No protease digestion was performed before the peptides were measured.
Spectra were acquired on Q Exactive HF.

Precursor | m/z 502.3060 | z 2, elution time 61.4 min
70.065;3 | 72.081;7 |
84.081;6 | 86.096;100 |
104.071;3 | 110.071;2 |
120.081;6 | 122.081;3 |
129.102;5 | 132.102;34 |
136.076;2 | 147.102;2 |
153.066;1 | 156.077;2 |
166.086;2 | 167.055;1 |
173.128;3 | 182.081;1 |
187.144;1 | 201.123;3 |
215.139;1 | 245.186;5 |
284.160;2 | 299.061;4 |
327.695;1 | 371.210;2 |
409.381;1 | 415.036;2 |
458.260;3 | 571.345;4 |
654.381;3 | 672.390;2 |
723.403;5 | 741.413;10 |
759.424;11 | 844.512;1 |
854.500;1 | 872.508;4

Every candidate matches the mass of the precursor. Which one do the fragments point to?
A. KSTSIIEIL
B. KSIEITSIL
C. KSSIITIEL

The answer is B, KSIEITSIL.

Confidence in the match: 99%
Fragment assignments: 132.102 is y1 | 245.186 is y2 | 458.260 is b4 | 571.345 is b5 | 672.390 is b6 | 759.424 is b7 | 872.508 is b8 | 654.381 is b6-H2O | 327.695 is b6-H2O 2+ | 741.413 is b7-H2O | 371.210 is b7-H2O 2+ | 854.500 is b8-H2O | 844.512 is a8 | 173.128 is internal SI-CO | 187.144 is internal IT-CO | 201.123 is internal SI | 215.139 is internal IT | 84.081 is imm K-NH3 | 86.096 is imm L/I